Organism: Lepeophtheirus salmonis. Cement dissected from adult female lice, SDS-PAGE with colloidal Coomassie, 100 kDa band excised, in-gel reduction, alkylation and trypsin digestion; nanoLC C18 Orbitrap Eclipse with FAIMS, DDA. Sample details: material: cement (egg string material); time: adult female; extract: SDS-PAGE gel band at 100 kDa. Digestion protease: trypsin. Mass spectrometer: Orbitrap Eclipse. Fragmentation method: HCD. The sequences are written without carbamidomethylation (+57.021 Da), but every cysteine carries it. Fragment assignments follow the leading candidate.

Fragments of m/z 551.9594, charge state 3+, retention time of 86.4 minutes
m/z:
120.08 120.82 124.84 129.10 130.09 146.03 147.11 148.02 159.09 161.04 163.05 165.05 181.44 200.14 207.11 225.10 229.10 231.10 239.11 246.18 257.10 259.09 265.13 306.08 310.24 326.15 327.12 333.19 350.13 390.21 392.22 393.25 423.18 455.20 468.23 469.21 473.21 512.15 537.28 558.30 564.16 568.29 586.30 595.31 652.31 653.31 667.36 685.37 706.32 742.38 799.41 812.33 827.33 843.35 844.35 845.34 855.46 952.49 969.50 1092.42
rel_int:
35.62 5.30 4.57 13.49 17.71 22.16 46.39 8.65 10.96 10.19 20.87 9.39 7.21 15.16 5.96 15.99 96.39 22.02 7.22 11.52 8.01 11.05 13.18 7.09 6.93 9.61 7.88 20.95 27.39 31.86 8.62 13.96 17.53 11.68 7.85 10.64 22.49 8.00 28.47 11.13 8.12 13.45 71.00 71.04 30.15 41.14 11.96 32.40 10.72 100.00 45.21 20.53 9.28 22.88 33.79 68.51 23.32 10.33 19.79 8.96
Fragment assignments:
y1 147.11
y2 246.18
y3 393.25
y5 595.31
y6 742.38
y7 855.46
y8 969.50
b2 225.10
b3 326.15
b4 473.21
b5 586.30
b6 685.37
b7 799.41
y1-H2O 129.10
y1-NH3 130.09
b4-H2O 455.20
b5-H2O 568.29
b6-H2O 667.36
a5 558.30
int. HT 239.11
int. FSD 350.13
imm F 120.08
Top hit: SHTFLVNLFSDFVK (confidence 99%)
Modifications: none; Elemental formula: C79H116N18O21; Theoretical neutral mass: 1652.8562 Da; Mass error: +0.1 ppm; Cleavages seen: 11 of 13; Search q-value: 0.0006; Measured neutral mass: 1652.856 Da